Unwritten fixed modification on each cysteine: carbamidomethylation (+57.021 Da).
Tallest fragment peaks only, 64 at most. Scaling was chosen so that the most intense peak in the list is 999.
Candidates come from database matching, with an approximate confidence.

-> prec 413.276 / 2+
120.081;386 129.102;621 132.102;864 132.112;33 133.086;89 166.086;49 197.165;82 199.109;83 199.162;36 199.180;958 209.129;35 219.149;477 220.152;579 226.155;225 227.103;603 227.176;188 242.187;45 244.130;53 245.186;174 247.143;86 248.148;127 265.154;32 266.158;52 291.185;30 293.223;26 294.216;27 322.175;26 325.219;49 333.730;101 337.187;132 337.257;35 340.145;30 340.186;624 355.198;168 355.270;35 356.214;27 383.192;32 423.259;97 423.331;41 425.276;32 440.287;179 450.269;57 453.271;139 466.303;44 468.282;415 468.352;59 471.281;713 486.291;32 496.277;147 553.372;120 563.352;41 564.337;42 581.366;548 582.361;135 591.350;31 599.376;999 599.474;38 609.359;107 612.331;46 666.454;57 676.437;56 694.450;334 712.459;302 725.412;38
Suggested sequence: LLKPELL (45%); ILKPELL (45%)
Measured neutral mass: 824.537 Da
Matched peaks (top candidate): 599.376 y5, 199.180 a2, 132.102 y1, 471.281 y4, 340.186 internal PEL, 227.103 internal PE, 581.366 b5, 468.282 internal LKPE, 694.450 b6, 712.459 y6, 226.155 internal KP, 227.176 b2, 245.186 y2, 355.198 internal KPE, 453.271 y4-H2O, 337.187 internal KPE-H2O, 553.372 a5, 199.109 internal PE-CO, 666.454 a6, 676.437 b6-H2O, 242.187 internal LK, 564.337 b5-NH3, 563.352 b5-H2O, 337.257 b3-H2O, 355.270 b3, 291.185 b5(2+), 356.214 y3-H2O, 322.175 internal PEL-H2O

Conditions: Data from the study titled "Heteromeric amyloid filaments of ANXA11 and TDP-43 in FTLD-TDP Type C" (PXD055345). Species sampled: Homo sapiens. Sample details: material: prefrontal cortex, sarkosyl-insoluble filament extract; clinical group: FTLD-TDP type C; extract: sarkosyl-insoluble, chymotrypsin digest; fraction: 3. Protein cleavage by chymotrypsin. The mass spectrometer used was Q Exactive Plus, with HCD as the fragmentation method.